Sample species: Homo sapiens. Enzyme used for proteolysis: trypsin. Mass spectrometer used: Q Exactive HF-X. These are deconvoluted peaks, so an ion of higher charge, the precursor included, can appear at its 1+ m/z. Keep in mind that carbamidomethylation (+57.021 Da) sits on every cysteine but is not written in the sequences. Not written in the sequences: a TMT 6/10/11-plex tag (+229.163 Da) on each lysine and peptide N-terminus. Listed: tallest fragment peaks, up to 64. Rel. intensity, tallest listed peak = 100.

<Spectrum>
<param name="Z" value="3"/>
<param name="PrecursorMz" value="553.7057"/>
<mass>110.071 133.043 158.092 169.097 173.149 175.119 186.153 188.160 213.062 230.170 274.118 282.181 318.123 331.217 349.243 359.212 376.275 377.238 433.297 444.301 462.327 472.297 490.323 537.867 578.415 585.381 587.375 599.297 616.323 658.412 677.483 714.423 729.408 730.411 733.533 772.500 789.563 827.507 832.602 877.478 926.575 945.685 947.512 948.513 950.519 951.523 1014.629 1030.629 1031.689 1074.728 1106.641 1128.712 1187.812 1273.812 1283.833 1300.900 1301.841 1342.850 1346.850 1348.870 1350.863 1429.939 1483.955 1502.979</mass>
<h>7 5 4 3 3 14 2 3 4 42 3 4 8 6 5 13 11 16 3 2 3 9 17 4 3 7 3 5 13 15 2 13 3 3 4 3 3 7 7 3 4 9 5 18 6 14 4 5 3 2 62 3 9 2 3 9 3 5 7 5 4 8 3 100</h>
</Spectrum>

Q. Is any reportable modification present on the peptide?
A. No reportable modification.

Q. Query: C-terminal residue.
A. Lysine [K].

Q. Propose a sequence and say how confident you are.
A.
1. ELLEIVKK (confidence 99%)

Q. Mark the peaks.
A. 376.275 y1 | 733.533 y2 | 832.602 y3 | 945.685 y4 | 1074.728 y5 | 537.867 y5 2+ | 1187.812 y6 | 1300.900 y7 | 359.212 b1 | 472.297 b2 | 585.381 b3 | 714.423 b4 | 827.507 b5 | 926.575 b6 | 1283.833 b7 | 331.217 a1 | 444.301 a2 | 230.170 whole tag

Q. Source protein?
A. S-adenosylmethionine synthase isoform type-2 (MAT2A, P31153), residues 344 to 351.

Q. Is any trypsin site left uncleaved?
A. Cleavage did not occur after K7; the total is 1.

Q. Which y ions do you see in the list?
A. y1, y2, y3, y4, y5, y6 and y7.

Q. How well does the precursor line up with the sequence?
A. The expected m/z is 553.7056, making the error +0.1 ppm.